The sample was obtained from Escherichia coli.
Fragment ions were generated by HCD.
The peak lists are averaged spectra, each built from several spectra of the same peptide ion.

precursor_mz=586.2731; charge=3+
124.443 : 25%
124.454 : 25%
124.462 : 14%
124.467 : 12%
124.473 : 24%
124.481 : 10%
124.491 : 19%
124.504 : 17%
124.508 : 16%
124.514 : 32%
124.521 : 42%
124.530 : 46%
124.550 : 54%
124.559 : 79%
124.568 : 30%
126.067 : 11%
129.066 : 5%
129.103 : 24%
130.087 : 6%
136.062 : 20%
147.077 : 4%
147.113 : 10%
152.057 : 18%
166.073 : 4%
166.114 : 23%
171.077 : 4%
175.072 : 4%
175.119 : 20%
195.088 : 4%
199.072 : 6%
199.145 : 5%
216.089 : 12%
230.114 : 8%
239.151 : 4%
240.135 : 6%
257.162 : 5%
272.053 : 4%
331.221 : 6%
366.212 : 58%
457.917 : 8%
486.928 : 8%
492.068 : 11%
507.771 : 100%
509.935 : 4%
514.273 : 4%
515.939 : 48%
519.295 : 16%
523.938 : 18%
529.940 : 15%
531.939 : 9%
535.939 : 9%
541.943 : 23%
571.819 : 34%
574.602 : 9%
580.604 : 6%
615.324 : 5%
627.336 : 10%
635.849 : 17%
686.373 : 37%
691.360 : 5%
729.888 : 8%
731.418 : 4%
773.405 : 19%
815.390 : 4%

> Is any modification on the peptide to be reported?
Yes. Mods: phosphorylation on S2.

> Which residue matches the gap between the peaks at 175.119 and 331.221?
Taking the difference yields 156.102, in agreement with arginine (R), residue mass 156.101.

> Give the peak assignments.
175.12 is y_1; 331.22 is y_2; 166.11 is y_2(2+); 731.42 is y_6; 366.21 is y_6(2+); 507.77 is y_9(2+); 571.82 is y_10(2+); 635.85 is y_11(2+); 686.37 is y_12(2+); 457.92 is y_12(3+); 729.89 is y_13(2+); 486.93 is y_13(3+); 514.27 is y_4-NH3; 615.32 is y_5-NH3; 627.34 is y_11-NH3(2+); 580.60 is prec-NH3(3+)

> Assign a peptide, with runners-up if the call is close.
MS[Phospho]STQKPADVTAERR (confidence 90%); alternatively MSS[Phospho]TQKPADVTAERR (confidence 10%)
Positional isomers that this scan does not fully resolve.